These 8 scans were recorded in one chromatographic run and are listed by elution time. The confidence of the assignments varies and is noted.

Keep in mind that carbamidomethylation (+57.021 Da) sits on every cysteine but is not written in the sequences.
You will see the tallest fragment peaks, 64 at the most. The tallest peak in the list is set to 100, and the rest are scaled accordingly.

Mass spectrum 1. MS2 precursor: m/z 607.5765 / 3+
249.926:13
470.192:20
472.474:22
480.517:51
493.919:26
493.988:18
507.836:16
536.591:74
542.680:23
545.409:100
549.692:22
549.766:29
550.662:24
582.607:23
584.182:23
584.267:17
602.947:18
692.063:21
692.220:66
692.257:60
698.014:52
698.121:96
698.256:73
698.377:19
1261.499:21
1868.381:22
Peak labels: -
Ranking: no peptide assigned

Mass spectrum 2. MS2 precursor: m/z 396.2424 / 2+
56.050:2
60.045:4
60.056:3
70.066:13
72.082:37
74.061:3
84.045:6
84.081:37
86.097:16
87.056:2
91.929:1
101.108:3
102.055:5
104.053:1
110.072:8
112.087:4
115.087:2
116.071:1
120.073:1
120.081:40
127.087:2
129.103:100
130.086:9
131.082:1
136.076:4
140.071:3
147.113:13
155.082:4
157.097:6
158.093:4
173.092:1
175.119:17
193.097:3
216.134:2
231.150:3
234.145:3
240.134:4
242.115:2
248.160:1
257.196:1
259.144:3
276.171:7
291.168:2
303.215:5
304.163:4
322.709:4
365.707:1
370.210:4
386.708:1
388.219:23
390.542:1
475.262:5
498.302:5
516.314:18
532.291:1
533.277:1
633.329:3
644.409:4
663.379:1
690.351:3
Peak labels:
mz,ion
60.045,immonium S
70.066,immonium P
84.081,immonium K-NH3
101.108,immonium K
120.081,immonium F
129.103,y1-H2O+
130.086,y1-NH3+
147.113,y1+
216.134,y2-H2O+
234.145,y2+
242.115,int PGS
259.144,b2-NH3+
276.171,b2+
291.168,y3+
322.709,y6++
370.210,y4-H2O+
388.219,y4+
498.302,y5-H2O+
516.314,y5+
644.409,y6+
Ranking:
1) FKKPGSK	0.98
Calculated mass: 790.4701 Da | Residues whose order the peaks leave open: none

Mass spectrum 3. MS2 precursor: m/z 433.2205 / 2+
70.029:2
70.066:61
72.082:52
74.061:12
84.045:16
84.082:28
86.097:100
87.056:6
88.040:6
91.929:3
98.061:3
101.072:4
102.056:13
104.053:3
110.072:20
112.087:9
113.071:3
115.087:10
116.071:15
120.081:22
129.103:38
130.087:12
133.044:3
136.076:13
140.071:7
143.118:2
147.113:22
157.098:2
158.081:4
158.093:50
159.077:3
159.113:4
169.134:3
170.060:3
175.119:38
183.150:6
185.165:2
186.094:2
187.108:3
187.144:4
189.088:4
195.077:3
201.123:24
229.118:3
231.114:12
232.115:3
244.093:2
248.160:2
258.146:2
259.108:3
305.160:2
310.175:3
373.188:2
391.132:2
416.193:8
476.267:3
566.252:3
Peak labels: -
Ranking: no confident match

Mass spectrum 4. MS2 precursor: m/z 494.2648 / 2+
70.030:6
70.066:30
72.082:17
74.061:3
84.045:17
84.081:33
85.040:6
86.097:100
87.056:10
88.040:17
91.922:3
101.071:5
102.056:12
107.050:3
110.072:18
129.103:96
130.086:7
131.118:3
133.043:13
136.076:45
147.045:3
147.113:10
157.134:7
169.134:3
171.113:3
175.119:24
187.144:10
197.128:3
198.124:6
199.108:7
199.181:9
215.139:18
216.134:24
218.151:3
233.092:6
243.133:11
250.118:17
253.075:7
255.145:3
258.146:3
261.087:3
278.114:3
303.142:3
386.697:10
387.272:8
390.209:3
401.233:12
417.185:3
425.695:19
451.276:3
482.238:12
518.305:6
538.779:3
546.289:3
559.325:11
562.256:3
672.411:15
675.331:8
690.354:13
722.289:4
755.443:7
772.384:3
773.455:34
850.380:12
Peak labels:
mz,ion
70.066,immonium P
88.040,immonium D
175.119,y1+
198.124,b2-H2O+
199.108,b2-NH3+
216.134,b2+
386.697,y7++
675.331,y6+
772.384,y7+
Ranking:
1) KSPDGKEAR	0.20
2) LTPEEIER at M+1	0.20
More than one peptide fits the precursor and some of the fragments.

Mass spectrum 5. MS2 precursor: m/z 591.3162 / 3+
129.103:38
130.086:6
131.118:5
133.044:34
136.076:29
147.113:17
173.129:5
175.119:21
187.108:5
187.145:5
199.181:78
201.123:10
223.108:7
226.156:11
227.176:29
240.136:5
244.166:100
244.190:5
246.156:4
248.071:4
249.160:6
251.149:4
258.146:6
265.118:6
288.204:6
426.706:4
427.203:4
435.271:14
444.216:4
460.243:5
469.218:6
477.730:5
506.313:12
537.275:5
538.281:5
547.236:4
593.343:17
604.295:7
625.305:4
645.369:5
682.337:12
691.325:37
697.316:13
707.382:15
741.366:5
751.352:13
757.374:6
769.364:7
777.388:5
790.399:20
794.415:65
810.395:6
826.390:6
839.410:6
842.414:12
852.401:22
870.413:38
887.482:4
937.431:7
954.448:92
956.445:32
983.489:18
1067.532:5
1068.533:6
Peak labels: -
Ranking: unassigned
Seems to contain ions of: RFSFSGSTLVSSSADPK (3+), giving y1+ 147.113, y2+ 244.166, b4+ 538.281, y6+ 604.295, b5+ 625.305, y7+ 691.325, b7+ 769.364, y8+ 790.399, b8+ 870.413, b9+ 983.489

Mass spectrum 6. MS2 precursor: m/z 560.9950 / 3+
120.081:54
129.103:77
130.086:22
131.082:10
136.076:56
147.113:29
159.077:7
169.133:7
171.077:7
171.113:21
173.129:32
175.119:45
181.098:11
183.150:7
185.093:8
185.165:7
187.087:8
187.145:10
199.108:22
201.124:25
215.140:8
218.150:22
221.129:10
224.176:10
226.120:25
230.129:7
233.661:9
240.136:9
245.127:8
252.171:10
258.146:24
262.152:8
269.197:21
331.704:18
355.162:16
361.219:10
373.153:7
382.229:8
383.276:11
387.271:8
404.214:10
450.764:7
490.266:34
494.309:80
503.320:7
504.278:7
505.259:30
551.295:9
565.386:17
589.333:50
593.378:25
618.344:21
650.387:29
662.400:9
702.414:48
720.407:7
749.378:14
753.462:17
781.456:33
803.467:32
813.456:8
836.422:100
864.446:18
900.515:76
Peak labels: -
Ranking: unidentified

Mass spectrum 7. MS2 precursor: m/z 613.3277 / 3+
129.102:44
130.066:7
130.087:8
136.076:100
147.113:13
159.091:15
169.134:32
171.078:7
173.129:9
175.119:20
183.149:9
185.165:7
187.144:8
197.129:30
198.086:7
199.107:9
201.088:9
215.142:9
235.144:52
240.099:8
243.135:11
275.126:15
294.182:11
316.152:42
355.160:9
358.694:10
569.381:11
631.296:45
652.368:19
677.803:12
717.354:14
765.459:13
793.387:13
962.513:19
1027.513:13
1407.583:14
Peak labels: -
Ranking: unassigned

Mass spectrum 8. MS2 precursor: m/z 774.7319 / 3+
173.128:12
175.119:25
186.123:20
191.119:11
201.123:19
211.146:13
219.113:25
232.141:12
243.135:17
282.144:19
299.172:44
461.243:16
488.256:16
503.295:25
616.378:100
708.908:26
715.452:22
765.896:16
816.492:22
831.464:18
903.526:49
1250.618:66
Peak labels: -
Ranking: unassigned

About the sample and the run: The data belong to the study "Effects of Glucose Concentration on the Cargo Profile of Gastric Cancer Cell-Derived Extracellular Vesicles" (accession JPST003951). The analysed material came from Mus musculus. EVs isolated from conditioned media of GAN-KP cells; proteins analysed by LC-MS/MS on a Q Exactive and searched against SwissProt Mus musculus. The protein sample was treated with trypsin for digestion. MS used: Q Exactive.